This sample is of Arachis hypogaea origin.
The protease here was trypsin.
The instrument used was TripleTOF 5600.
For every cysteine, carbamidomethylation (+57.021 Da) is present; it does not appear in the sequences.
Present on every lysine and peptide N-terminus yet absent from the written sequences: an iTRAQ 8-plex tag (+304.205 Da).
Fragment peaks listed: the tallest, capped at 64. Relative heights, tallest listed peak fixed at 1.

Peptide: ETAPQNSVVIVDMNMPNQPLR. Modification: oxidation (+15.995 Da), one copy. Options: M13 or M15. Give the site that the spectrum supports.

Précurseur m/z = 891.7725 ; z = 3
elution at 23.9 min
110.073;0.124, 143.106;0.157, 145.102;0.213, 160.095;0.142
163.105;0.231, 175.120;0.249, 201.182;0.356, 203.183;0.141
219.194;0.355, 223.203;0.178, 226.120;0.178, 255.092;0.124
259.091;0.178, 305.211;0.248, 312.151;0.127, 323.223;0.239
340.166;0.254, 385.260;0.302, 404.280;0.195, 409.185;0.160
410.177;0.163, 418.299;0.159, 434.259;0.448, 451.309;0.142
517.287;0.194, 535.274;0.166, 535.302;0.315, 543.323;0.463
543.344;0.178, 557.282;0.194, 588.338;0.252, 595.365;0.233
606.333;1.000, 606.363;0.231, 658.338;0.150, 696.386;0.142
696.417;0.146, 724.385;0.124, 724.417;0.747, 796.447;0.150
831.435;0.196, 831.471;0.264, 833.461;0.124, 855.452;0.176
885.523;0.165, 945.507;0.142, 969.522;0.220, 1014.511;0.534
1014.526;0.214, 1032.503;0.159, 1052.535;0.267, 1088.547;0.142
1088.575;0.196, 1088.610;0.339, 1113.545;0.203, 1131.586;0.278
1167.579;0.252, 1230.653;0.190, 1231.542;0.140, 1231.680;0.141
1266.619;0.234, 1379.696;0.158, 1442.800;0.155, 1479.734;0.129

The assignment to M13 agrees with y7 at 855.452 and y8 at 969.522, while the assignment to M15 does not. So it is M13: ETAPQNSVVIVDM[Oxidation]NMPNQPLR.

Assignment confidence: 0.95
Matched peaks: {"y1": 175.120, "y3": 385.260, "y6": 724.417, "y7": 855.452, "y8": 969.522, "y10": 1231.542, "b1": 434.259, "b2": 535.302, "b3": 606.333, "b5": 831.435, "b6": 945.507, "b7": 1032.503, "b8": 1131.586, "b9": 1230.653, "b11": 1442.800, "y9-CH4SO": 1052.535, "y11-CH4SO": 1266.619, "y12-CH4SO": 1379.696, "b2-H2O": 517.287, "b3-H2O": 588.338, "b7-H2O": 1014.511, "b8-H2O": 1113.545, "int(PQN)": 340.166, "cleaved tag": 305.211}